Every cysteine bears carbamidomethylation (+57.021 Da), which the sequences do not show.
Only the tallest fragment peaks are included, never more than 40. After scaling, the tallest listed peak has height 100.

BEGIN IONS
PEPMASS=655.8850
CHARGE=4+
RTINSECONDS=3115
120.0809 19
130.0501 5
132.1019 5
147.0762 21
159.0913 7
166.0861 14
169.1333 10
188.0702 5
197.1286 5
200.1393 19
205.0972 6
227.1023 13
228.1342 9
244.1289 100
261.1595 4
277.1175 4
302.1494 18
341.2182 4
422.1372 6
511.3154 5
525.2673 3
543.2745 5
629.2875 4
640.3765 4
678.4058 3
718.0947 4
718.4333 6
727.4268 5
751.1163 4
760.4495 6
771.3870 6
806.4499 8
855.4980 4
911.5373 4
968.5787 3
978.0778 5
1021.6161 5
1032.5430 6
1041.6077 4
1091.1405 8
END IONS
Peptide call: NITAAKEIEVGGGRKAIIIFVPVPQ
Conf.: 0.90
Modifications: none
Chemical formula: C120H202N32O33
Monoisotopic mass: 2619.5112 Da
Mass error: -0.1 ppm
Matched intensity: 59%
Source protein: Small ribosomal subunit protein eS7 (RPS7, P62081)
Protein positions: 44-68
Termini: one end was not made by the enzyme
Ion assignments: y(2) 244.1289 | y(1) 147.0762 | a(2) 200.1393 | imm F 120.0809 | y(2)-NH3 227.1023 | int(VP-CO) 169.1333 | b(2) 228.1342 | b(21)(2+) 1091.1405 | int(VP) 197.1286 | y(1)-NH3 130.0501 | int(IF) 261.1595 | b(20)(2+) 1041.6077 | b(18)(2+) 911.5373

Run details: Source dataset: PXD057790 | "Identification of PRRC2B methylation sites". The material is from Homo sapiens. Sample details: strain: HEK 293T; extract: chymotrypsin digest. Peptides were produced with chymotrypsin as the protease. Acquisition details: instrument Q Exactive, fragmentation HCD.